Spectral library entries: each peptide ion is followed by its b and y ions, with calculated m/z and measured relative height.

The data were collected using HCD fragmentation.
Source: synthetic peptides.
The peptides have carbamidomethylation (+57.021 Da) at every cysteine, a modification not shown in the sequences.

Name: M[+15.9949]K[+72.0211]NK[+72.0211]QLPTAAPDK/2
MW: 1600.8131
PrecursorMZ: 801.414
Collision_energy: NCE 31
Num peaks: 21
147.113 169 y1
262.140 118 y2
348.159 291 b2
350.187 7 y7++
359.193 999 y3
430.230 350 y4
462.202 90 b3
501.267 127 y5
602.314 103 y6
662.318 160 b4
699.367 663 y7
790.376 82 b5
812.451 191 y8
903.460 90 b6
940.510 123 y9
1101.561 7 b8
1140.626 122 y10
1172.598 16 b9
1243.635 36 b10
1254.669 222 y11
1454.785 4 y12

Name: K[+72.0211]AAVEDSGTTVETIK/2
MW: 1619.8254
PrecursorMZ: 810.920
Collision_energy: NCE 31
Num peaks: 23
147.113 175 y1
260.197 33 y2
272.160 526 b2
343.198 999 b3
361.245 57 y3
442.266 157 b4
490.287 149 y4
566.280 4 b11++
571.309 60 b5
589.356 9 y5
639.825 8 y12++
681.325 6 b13++
686.336 47 b6
690.403 62 y6
773.368 19 b7
791.451 24 y7
848.472 82 y8
935.504 153 y9
1050.531 290 y10
1179.574 526 y11
1278.642 289 y12
1349.679 418 y13
1420.717 62 y14

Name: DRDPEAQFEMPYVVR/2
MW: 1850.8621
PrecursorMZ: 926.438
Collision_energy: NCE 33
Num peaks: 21
175.119 762 y1
272.135 165 b2
387.162 794 b3
544.736 88 b9++
613.258 166 b5
633.372 175 y5
684.295 76 b6
764.412 289 y6
812.353 62 b7
868.925 999 y14++
893.455 117 y7
1040.523 242 y8
1088.464 255 b9
1168.582 164 y9
1219.505 226 b10
1239.619 317 y10
1368.662 59 y11
1465.714 862 y12
1578.689 79 b13
1580.741 99 y13
1677.758 113 b14